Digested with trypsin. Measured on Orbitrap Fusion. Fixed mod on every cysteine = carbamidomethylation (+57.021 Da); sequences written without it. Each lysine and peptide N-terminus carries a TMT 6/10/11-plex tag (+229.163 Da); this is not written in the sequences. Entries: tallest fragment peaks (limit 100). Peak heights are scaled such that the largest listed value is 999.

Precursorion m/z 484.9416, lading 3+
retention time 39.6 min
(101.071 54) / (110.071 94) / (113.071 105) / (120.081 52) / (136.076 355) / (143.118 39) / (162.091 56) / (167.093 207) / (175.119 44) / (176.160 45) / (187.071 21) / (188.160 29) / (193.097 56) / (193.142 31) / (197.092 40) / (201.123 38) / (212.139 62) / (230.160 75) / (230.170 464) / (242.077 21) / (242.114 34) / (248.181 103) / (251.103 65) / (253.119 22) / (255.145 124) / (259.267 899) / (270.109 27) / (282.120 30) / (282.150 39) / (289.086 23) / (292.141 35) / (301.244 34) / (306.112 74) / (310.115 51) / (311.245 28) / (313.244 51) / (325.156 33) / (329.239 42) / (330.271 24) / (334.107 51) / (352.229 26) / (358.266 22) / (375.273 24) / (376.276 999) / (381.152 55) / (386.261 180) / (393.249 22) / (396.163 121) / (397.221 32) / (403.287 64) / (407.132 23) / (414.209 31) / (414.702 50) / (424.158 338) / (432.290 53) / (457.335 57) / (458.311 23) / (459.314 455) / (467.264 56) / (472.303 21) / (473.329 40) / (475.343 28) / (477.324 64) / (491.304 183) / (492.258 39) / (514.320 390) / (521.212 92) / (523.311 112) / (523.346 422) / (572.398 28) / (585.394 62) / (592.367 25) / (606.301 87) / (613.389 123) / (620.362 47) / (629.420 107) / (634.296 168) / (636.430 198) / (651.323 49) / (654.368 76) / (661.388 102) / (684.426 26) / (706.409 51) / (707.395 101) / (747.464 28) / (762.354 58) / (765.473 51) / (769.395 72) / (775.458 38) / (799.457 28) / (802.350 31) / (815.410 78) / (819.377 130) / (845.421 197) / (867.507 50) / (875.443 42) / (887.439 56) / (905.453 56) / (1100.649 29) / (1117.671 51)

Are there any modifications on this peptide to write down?
Yes; deamidation on N6.

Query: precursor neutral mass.
1451.803 Da, the result of (m/z minus 1.00728) times 3.

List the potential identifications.
  VGQVAN(deam)YDK, probability 0.99

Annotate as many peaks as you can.
y1+ = 376.276 | y2+ = 491.304 | y3+ = 654.368 | y4+ = 769.395 | b1+ = 329.239 | b2+ = 386.261 | b3+ = 514.320 | b4+ = 613.389 | b5+ = 684.426 | b6+ = 799.457 | a1+ = 301.244 | a2+ = 358.266 | a4+ = 585.394 | imm. Q = 101.071 | imm. Y = 136.076 | intact tag = 230.170

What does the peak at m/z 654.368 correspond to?
m/z 654.368 corresponds to y3+, i.e. the last 3 residues (YDK), charge 1+.